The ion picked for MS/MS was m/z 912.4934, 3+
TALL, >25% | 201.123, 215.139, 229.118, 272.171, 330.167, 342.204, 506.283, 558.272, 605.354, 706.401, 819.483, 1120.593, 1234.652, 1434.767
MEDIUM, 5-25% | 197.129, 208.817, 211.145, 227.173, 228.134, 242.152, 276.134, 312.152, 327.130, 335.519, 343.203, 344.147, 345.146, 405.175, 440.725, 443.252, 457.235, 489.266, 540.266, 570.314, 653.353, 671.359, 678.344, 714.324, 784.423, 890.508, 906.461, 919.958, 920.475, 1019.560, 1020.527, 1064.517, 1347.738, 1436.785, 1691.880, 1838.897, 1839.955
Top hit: TLDLDLLLFGAESINTEALTVPHPR 99%
Calculated mass: 2734.4541 Da; Explained intensity: 77%; Cleavages seen: 18 of 24; From protein: 2-amino-4-hydroxy-6-hydroxymethyldihydropteridine pyrophosphokinase (folK, Q1LJ88); Protein's organism: Cupriavidus metallidurans; Neutral mass: 2734.458 Da
Interpreted peaks:
mz,ion
197.13,b2-H2O+
201.12,int(SI)
215.14,b2+
227.17,int(LL)
228.13,int(IN)
229.12,int(LD)
272.17,y2+
276.13,int(FGA)
312.15,b3-H2O+
330.17,b3+
342.20,int(LDL)
344.15,int(DLD)
405.18,int(FGAE)
443.25,b4+
489.27,y4-NH3+
506.28,y4+
540.27,b5-H2O+
558.27,b5+
605.35,y5+
653.35,b6-H2O+
671.36,b6+
706.40,y6+
819.48,y7+
890.51,y8+
919.96,y17++
1019.56,y9+
1120.59,y10+
1234.65,y11+
1347.74,y12+
1434.77,y13+
1691.88,y16+

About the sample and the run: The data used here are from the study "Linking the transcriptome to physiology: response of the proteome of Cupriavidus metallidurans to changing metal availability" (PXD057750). Source species: Cupriavidus metallidurans CH34. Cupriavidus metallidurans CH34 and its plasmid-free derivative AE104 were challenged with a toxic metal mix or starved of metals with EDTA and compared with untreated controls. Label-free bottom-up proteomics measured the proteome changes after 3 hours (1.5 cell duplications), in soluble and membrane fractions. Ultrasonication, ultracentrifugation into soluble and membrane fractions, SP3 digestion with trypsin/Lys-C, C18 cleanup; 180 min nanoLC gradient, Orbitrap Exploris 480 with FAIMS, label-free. Sample details: medium: Tris-buffered mineral salt medium with sodium gluconate. The proteins underwent trypsin digestion. Instrument: Orbitrap Exploris 480, HCD.